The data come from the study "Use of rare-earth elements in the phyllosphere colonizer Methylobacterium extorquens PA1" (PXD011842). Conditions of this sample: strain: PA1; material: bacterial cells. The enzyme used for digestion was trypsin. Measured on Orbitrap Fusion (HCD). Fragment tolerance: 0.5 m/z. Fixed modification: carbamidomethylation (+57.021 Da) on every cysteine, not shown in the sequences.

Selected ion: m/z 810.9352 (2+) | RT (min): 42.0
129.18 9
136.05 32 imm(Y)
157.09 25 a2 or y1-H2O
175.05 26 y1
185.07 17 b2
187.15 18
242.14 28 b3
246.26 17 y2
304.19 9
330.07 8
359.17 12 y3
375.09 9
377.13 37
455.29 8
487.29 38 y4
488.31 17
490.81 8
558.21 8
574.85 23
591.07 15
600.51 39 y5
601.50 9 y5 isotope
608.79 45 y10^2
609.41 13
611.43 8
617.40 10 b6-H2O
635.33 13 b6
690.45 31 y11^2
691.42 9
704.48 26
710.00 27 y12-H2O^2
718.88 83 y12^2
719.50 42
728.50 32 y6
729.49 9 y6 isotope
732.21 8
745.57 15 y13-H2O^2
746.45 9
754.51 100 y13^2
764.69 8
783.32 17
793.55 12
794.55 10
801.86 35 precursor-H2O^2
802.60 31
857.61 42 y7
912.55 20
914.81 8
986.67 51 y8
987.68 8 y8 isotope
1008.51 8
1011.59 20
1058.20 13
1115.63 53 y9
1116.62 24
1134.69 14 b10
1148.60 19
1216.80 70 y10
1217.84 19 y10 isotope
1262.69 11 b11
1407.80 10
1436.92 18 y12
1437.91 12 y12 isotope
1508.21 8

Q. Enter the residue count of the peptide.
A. The peptide has 14 residues.

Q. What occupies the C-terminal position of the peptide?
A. It is arginine (R).

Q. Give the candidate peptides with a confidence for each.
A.
  IAGYTEEEKLQIAR (0.99)

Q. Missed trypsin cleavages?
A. 1 found, after K9.